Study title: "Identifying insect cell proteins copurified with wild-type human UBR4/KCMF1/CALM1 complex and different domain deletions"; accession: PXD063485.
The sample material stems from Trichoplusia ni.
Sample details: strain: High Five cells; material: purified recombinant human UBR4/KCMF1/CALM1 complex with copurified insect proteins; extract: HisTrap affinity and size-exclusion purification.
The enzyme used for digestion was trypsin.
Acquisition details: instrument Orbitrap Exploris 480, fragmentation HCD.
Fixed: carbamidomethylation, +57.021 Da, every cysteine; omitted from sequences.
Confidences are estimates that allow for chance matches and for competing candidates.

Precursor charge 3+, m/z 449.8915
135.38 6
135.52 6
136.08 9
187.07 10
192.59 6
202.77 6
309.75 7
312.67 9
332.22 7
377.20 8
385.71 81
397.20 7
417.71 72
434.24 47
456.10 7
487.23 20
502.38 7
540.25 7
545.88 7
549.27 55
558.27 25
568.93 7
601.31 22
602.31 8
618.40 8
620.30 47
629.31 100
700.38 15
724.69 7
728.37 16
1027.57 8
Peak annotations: 434.24 y4, 549.27 y5, 620.30 y6, 487.23 b4, 558.27 b5, 629.31 b6, 728.37 b7, 540.25 b5-H2O, 601.31 a6, 700.38 a7, 187.07 DA internal
Possible identities:
1. QRSDAAVADATSR: secure
Calculated mass: 1346.6539 Da; Explained intensity: 56%; Cleavages seen: 6 of 12; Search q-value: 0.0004; Protein match: Rho-associated protein kinase let-502 (LOC113493196, A0A7E5VF05); Precursor neutral mass: 1346.653 Da; Order not shown by the fragments: Q1-D4, A10-R13